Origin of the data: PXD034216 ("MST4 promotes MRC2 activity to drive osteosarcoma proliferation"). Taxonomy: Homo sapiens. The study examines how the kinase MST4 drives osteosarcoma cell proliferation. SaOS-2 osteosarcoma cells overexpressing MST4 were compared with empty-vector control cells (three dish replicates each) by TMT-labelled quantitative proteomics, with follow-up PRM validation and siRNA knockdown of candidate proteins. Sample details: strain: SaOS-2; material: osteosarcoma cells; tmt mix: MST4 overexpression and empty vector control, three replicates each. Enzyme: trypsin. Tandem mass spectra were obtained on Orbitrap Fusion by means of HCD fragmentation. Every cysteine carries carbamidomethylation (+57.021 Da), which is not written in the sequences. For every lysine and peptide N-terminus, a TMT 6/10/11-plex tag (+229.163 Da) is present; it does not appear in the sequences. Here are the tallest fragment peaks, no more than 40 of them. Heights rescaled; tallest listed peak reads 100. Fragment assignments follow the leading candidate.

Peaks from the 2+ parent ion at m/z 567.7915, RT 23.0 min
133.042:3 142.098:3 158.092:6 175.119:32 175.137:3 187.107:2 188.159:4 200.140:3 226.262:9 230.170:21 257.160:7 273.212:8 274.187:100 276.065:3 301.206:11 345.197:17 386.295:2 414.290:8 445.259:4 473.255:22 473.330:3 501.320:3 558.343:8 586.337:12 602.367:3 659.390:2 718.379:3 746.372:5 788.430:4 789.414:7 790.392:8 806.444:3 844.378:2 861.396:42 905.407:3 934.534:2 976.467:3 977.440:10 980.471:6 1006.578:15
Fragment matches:
175.119,y1
274.187,y2
790.392,y6
345.197,b1
473.255,b2
586.337,b3
746.372,b4
861.396,b5
158.092,y1-NH3
257.160,y2-NH3
445.259,a2
558.343,a3
718.379,a4
276.065,int(CD)
133.042,Imm-C(cam)
230.170,cleaved tag
Ranking:
* DQICDVR (99%)
Modifications: only the fixed ones
Formula: C43[13C]4H80N13[15N]O16S
Bond coverage: 6 of 6
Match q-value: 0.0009
Protein's organism: Homo sapiens
Measured neutral mass: 1133.568 Da